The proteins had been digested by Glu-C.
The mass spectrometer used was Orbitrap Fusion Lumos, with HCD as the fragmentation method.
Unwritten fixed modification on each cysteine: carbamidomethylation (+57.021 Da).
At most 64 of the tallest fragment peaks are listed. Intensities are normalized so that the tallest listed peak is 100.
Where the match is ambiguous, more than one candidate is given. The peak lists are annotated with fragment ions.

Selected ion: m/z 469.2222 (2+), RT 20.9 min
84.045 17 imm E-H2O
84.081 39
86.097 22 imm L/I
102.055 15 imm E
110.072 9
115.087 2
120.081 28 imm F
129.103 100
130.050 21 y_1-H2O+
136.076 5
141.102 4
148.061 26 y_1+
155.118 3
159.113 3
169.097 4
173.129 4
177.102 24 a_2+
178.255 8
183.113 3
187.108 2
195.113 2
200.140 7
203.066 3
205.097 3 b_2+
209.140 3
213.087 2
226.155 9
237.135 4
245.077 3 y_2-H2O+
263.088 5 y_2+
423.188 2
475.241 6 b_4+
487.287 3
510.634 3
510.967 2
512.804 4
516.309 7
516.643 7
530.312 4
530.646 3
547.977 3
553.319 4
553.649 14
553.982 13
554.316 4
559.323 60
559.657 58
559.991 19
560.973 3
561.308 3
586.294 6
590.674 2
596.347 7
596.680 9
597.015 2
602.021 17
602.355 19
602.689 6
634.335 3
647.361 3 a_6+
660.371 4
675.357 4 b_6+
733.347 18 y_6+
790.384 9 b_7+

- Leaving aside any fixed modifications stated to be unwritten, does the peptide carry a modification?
  No modification to report.

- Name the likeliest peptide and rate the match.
  1. GFNRLSDE (strong)

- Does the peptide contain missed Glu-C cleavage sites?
  It has none.